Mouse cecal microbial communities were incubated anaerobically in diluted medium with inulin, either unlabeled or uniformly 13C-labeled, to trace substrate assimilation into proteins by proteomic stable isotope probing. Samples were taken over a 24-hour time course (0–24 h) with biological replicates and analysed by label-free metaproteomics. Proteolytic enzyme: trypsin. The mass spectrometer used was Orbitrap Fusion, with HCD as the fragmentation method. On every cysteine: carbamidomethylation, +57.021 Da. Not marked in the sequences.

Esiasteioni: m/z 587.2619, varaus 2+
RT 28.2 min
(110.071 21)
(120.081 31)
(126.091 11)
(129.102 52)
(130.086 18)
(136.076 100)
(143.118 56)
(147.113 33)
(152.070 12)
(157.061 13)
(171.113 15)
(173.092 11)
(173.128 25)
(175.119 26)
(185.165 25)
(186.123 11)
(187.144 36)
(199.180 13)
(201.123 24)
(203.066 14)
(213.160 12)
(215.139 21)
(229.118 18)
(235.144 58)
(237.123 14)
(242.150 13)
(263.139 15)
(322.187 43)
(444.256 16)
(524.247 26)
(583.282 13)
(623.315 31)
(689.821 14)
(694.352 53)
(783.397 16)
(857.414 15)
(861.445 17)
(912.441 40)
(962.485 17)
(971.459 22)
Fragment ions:
mz,ion
175.119,y1+
322.187,y2+
524.247,y4+
623.315,y5+
694.352,y6+
857.414,y7+
971.459,y9+
203.066,b2+
120.081,Imm-F
136.076,Imm-Y
Candidates, best first:
1) SDGGYAVSDFR: confident
Residues the ladder does not order: S1-D2, S8-D9